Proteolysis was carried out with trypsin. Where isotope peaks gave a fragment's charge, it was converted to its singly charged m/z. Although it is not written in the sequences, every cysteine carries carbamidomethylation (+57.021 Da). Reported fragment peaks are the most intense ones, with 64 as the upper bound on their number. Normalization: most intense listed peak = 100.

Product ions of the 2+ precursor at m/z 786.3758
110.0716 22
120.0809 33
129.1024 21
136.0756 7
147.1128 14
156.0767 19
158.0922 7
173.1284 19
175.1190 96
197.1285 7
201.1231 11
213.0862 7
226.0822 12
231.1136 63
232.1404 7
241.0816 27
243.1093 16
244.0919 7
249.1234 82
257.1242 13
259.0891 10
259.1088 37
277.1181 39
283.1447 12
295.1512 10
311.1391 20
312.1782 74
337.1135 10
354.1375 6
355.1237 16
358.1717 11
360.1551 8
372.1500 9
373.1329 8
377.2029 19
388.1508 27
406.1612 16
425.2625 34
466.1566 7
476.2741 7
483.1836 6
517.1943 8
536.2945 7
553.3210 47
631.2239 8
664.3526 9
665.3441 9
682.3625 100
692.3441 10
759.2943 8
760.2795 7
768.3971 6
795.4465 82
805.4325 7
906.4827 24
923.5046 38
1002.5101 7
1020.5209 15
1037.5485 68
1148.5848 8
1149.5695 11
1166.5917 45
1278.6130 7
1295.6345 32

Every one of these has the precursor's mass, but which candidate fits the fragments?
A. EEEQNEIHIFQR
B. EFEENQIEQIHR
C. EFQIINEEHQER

Candidate B. In terms of matched b and y ions, the counts are 3 for A, 12 for B and 3 for C.

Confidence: 0.99
Interpreted peaks: imm. H 110.07 | imm. F 120.08 | y1-NH3 158.09 | y1 175.12 | int(EN-H2O) 226.08 | int(NQ) 243.11 | int(EN) 244.09 | a2 249.12 | b2-H2O 259.11 | b2 277.12 | y2-NH3 295.15 | y2 312.18 | int(EEN-H2O) 355.12 | int(ENQ) 372.15 | int(EEN) 373.13 | b3-H2O 388.15 | b3 406.16 | y3 425.26 | b4-H2O 517.19 | y4-NH3 536.29 | y4 553.32 | y5-H2O 664.35 | y5 682.36 | b6-H2O 759.29 | b6-NH3 760.28 | y6 795.45 | y7-NH3 906.48 | y7 923.50 | y8-NH3 1020.52 | y8 1037.55 | y9-H2O 1148.58 | y9-NH3 1149.57 | y9 1166.59 | y10-NH3 1278.61 | y10 1295.63